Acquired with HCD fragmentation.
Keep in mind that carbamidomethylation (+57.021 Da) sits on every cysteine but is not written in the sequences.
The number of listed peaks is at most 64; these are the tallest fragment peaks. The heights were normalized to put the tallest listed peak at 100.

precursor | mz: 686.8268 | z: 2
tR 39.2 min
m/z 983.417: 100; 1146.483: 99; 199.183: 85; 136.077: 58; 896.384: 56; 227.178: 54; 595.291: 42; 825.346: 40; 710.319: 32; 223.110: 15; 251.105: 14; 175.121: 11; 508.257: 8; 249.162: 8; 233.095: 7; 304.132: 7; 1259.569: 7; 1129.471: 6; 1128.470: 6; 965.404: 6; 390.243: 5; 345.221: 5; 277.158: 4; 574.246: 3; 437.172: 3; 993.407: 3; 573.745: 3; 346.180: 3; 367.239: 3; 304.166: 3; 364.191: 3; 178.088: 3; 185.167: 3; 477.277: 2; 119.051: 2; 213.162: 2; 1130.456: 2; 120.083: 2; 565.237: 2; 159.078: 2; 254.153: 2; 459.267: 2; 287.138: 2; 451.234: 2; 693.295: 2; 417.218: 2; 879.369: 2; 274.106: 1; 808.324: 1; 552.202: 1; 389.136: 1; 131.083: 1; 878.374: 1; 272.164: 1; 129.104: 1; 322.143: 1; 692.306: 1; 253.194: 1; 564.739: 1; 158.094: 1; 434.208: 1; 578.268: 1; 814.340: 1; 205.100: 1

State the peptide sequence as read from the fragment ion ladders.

Precursor m/z 686.8268 at 2+ works out to 1371.639 Da neutral mass.

y ladder (C-terminus first), start = water + proton (19.018):
y1 175.121: +156.103 = R
y2 304.166: +129.045 = E
y3 451.234: +147.068 = F
y4 508.257: +57.023 = G
y5 595.291: +87.034 = S
y6 710.319: +115.028 = D
y7 825.346: +115.027 = D
y8 896.384: +71.038 = A
y9 983.417: +87.033 = S
y10 1146.483: +163.066 = Y
y11 1259.569: +113.086 = L/I
End of the y ladder to MH+: 113.08 = L/I

b series, N-terminal end first, starting from the mass of a proton (1.007):
b2 227.178: +226.171 = a mass that would fit L/I + L/I
b3 390.243: +163.065 = Y
b4 477.277: +87.034 = S

matched_peptide = LLYSADDSGFER; calculated_mass = 1371.631 Da. Note that the steps do not separate L from I.

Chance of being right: 99%
Peaks accounted for: y1 +R (175.121) | y2 +E (304.166) | y3 +F (451.234) | y4 +G (508.257) | y5 +S (595.291) | y6 +D (710.319) | y7 +D (825.346) | y8 +A (896.384) | y9 +S (983.417) | y10 +Y (1146.483) | y10^2 (573.745) | y11 +L (1259.569) | b2 +LL (227.178) | b3 +Y (390.243) | b4 +S (477.277) | y1-NH3 (158.094) | y2-NH3 (287.138) | y3-NH3 (434.208) | y5-NH3 (578.268) | y6-H2O (692.306) | y6-NH3 (693.295) | y7-NH3 (808.324) | y8-H2O (878.374) | y9-H2O (965.404) | y10-H2O (1128.470) | y10-H2O^2 (564.739) | y10-NH3^2 (565.237) | b4-H2O (459.267) | a2 (199.183) | SA-CO internal (131.083) | SA internal (159.078) | GF internal (205.100) | YS-CO internal (223.110) | YS-H2O internal (233.095) | LY-CO internal (249.162) | YS internal (251.105) | SAD internal (274.106) | LY internal (277.158) | YSA-H2O internal (304.132) | YSA internal (322.143) | LYS-H2O internal (346.180) | LYS internal (364.191) | SADD internal (389.136) | YSAD internal (437.172) | immonium F (120.083) | immonium Y (136.077) | y10^2 isotope (574.246) | y10-H2O isotope (1129.471)